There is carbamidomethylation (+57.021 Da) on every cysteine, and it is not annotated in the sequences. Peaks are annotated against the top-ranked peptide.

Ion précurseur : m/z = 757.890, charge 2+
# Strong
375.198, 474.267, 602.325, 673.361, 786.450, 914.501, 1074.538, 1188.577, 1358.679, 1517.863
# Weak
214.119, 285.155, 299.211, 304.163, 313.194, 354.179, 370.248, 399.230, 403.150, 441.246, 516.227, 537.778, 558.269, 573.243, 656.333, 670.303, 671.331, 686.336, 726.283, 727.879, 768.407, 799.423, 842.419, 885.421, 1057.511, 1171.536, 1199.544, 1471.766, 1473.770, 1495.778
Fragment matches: y2 = 304.16 | y3 = 375.20 | y4 = 474.27 | y5 = 602.33 | y6 = 673.36 | y7 = 786.45 | y8 = 914.50 | y9 = 1074.54 | y9++ = 537.78 | y10 = 1188.58 | y12 = 1358.68 | b2 = 214.12 | b4 = 441.25 | b7 = 842.42 | y6-NH3 = 656.33 | y9-NH3 = 1057.51 | y12-NH3++ = 671.33 | a3 = 299.21 | int(GLN) = 285.16 | int(LNCQ) = 516.23
Potential peptides:
#1 (+43.01)-IGLNCQLAQVAER (prob. 85%)
Modifications: carbamylation on the N-terminus
Calculated monoisotopic mass: 1513.7671 Da
Bond coverage: 11 of 12
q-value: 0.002
Species: Escherichia coli
Neutral mass: 1513.765 Da

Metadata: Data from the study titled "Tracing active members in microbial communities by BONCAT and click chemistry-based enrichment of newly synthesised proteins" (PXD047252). Organisms in this study: Saccharomyces cerevisiae and Escherichia coli str. K-12 substr. W3110. Experimental condition: extract: newly synthesised protein eluate (amino acid-blocked streptavidin beads). Proteins were cut into peptides with trypsin. Measurements were performed with Bruker Daltonics timsTOF series as the instrument.